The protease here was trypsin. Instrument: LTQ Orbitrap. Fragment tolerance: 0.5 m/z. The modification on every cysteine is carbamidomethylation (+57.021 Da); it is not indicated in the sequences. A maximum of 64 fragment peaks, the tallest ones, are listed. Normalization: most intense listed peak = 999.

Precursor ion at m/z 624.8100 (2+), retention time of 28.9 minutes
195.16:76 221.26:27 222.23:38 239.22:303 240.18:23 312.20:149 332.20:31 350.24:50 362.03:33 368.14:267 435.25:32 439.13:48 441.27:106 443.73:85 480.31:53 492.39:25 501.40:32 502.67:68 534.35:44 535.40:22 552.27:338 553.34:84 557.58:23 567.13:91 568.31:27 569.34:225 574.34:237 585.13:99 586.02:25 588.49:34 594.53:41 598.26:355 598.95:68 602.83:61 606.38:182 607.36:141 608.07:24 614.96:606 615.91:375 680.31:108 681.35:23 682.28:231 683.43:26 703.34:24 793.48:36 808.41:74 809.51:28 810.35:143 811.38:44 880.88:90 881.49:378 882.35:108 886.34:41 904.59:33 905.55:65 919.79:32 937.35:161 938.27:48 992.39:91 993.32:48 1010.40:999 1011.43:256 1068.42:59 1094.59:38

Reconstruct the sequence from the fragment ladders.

The precursor m/z of 624.8100 at charge 2+ translates to a neutral mass of 1247.605 Da.

y ions: C-terminus first, starting mass water plus a proton (19.018):
y2 312.20: +293.18 = possibly H + R
y3 441.27: +129.07 = E
y4 569.34: +128.07 = K/Q
y5 682.28: +112.94 = L/I
y6 810.35: +128.07 = K/Q
y7 881.49: +71.14 = A
y8 1010.40: +128.91 = E
From the last y ion to the whole peptide (MH+): 238.21 = possibly H + T

From a start of one proton (1.007), the b ions read from the N-terminal end:
b2 239.22: +238.21 = possibly H + T
b3 368.14: +128.92 = E
b4 439.13: +70.99 = A
b5 567.13: +128.00 = K/Q
b6 680.31: +113.18 = L/I
b7 808.41: +128.10 = K/Q
b8 937.35: +128.94 = E
b9 1068.42: +131.07 = M
Last b -> MH+ - H2O (whole peptide): 162.18 = an unresolved gap

Combined: {238.21}EA(K/Q)L(K/Q)EM{162.18}. These steps give only the mass of each gap. Any L could be I.

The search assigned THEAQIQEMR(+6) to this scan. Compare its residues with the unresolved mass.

TH accounts for the 238.21 gap (calc. 238.107).
R(+6) accounts for the 162.18 gap (calc. 162.121).
The whole peptide comes to 1247.602 Da, against 1247.605 measured.

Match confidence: 99%
Peak annotations: 221.26 b2-H2O, 239.22 b2, 312.20 y2, 350.24 b3-H2O, 368.14 b3, 439.13 b4, 441.27 y3, 552.27 y4-NH3, 553.34 y4-NH3 M+1, 567.13 b5, 568.31 b5 M+1, 569.34 y4, 574.34 y9^2, 680.31 b6, 681.35 b6 M+1, 682.28 y5, 683.43 y5 M+1, 793.48 y6-NH3, 808.41 b7, 809.51 b7 M+1, 810.35 y6, 811.38 y6 M+1, 881.49 y7, 882.35 y7 M+1, 937.35 b8, 938.27 b8 M+1, 992.39 y8-H2O, 993.32 y8-H2O M+1, 1010.40 y8, 1011.43 y8 M+1, 1068.42 b9